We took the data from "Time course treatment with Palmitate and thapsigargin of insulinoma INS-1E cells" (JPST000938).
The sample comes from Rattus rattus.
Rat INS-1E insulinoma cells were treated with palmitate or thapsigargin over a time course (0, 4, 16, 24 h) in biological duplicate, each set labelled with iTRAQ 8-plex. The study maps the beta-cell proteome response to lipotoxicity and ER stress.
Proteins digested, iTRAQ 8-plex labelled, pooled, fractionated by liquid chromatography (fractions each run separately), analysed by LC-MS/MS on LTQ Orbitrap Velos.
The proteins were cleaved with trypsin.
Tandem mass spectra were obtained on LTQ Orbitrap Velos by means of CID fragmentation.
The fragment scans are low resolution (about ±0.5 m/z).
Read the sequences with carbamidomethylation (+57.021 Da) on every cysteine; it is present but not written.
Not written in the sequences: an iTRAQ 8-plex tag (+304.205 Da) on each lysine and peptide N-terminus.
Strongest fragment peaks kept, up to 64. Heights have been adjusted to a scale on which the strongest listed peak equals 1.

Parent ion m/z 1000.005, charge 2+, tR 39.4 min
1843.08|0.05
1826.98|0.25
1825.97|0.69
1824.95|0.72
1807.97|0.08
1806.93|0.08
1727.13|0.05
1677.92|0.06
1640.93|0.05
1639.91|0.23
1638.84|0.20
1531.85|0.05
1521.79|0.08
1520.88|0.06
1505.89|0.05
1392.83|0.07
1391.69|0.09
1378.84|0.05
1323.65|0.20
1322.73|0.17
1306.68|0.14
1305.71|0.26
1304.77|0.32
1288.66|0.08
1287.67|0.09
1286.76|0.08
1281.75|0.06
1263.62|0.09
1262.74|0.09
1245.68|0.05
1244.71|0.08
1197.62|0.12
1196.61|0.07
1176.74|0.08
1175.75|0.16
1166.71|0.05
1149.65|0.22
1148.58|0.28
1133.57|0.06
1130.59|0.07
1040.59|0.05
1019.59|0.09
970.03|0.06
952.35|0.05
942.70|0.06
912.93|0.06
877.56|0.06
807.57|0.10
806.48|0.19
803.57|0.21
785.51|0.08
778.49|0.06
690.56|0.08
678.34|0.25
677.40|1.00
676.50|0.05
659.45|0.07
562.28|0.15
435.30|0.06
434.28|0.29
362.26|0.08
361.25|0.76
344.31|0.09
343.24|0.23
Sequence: EQDEAYRLSLEADR, 99%
Modified residues: only the fixed ones | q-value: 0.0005 | Neutral mass: 1997.995 Da
Matched peaks:
  677.40 b3
  361.25 y3
  1824.95 b13
  1825.97 b13 iso1
  434.28 b1
  678.34 b3 iso1
  343.24 y3-H2O
  1639.91 b11 iso1
  803.57 y7
  1638.84 b11
  806.48 b4
  1322.73 y11
  1175.75 y10-H2O
  562.28 b2
  807.57 b4 iso1
  362.26 y3 iso1
  1806.93 b13-H2O
  1807.97 b13-H2O iso1
  690.56 y6 or b9-NH3^2
  1176.74 y10-H2O iso1
  785.51 y7-H2O
  659.45 b3-H2O
  1196.61 b7
  942.70 y8-NH3
  877.56 b5
  1281.75 a8
  435.30 b1 iso1
  778.49 a4
  1378.84 b9-H2O
  1040.59 b6